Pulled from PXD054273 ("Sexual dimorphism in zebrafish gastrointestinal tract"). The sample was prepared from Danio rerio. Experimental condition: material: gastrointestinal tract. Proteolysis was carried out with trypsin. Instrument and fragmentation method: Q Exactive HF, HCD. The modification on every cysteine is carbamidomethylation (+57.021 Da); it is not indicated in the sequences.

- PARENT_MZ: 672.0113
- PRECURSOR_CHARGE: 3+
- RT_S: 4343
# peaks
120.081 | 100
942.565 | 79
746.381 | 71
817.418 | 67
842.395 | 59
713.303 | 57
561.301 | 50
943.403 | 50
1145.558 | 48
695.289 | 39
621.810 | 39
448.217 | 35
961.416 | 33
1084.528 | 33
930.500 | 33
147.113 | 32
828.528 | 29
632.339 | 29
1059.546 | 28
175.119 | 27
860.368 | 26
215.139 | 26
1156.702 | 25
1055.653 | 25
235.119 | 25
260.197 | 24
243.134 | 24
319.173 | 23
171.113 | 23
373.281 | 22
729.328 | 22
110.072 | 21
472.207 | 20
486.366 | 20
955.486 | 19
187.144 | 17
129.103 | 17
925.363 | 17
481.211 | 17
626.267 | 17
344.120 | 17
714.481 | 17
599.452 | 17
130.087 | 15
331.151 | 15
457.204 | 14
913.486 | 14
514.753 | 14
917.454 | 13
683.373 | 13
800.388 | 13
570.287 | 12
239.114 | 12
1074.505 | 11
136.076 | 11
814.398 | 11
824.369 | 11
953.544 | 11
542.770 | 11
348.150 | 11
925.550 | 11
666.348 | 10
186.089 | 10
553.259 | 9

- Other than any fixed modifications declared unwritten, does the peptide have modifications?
  No modifications to list.

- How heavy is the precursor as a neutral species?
  2013.012 Da, from (m/z − 1.00728) × 3.

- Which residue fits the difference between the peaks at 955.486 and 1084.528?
  Here the gap is 129.042, a match for glutamate (E) with its residue mass of 129.043.

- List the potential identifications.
  NKEQGDGIIELANALESGR
Estimated confidence: 99%
Next best: nothing close

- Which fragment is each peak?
  y1 175.12
y3 319.17
y4 448.22
b10++ 542.77
y5 561.30
y6 632.34
y7 746.38
y8-NH3 800.39
y8 817.42
b8 842.40
y9 930.50
b9 955.49
y10 1059.55
b10 1084.53
Probably mixed in: HPNYNSFTINNDILLIK, charge 3, m/z 672.69; its peaks: y1 147.11, b2 235.12, y2 260.20, y3 373.28, y4 486.37, y5 599.45, b5 626.27, b6 713.30, y6 714.48, b7 860.37, y8 942.57, b8 961.42, y9 1055.65, b9 1074.51, y10 1156.70